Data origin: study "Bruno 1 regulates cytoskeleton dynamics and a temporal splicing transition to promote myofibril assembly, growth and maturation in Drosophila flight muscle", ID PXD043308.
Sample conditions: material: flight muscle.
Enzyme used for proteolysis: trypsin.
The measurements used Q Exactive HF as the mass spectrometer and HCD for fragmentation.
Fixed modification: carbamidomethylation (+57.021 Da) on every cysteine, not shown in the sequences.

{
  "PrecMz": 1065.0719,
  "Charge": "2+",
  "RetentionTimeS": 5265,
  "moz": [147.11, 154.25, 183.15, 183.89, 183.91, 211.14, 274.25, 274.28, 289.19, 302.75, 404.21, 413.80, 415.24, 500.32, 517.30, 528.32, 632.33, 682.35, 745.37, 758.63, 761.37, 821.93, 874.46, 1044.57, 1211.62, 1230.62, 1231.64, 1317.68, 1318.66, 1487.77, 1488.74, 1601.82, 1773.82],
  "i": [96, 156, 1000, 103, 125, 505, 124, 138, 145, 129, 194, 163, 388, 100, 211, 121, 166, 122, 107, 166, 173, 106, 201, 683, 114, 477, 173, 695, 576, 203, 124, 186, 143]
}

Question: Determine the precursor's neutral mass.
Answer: The neutral mass is 2128.129 Da, from (m/z − 1.00728) × 2.

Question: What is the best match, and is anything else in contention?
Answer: PIFGLNGLSWGLLEDIDAAK
Posterior probability: 99%

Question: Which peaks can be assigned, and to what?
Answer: {"y(1)+": 147.11, "y(3)+": 289.19, "y(4)+": 404.21, "y(5)+": 517.30, "y(6)+": 632.33, "y(7)+": 761.37, "y(8)+": 874.46, "y(10)+": 1044.57, "y(11)+": 1230.62, "y(12)+": 1317.68, "y(14)+": 1487.77, "y(15)+": 1601.82, "b(2)+": 211.14, "b(4)+": 415.24, "b(5)+": 528.32, "b(7)-NH3+": 682.35, "a(2)+": 183.15}

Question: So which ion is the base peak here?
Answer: m/z 183.15 is identified as a(2)+, representing the first 2 residues (PI), charge 1+, minus CO.

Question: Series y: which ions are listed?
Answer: y1, y3, y4, y5, y6, y7, y8, y10, y11, y12, y14 and y15.